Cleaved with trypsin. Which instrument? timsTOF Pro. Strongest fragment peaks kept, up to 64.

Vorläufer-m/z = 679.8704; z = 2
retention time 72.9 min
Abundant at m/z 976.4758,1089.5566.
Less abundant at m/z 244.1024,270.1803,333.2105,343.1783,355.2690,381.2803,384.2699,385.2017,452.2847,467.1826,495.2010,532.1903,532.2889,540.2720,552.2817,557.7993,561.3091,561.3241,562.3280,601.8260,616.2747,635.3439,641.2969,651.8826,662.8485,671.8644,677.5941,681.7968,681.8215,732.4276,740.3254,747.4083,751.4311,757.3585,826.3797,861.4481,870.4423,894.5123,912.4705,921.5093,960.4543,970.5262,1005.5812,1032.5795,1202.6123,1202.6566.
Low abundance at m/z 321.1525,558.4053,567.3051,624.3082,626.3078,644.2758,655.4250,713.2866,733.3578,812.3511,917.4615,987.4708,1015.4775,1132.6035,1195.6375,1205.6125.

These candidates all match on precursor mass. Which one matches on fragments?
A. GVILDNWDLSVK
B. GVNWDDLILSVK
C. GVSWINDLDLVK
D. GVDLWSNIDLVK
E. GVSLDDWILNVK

It is A, GVILDNWDLSVK.

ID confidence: near certain, 99%
Peak labels:
ion	m/z
y3	333.2105
y5	561.3241
y6	747.4083
y7	861.4481
y8	976.4758
y9	1089.5566
y10	1202.6566
y10++	601.8260
b3	270.1803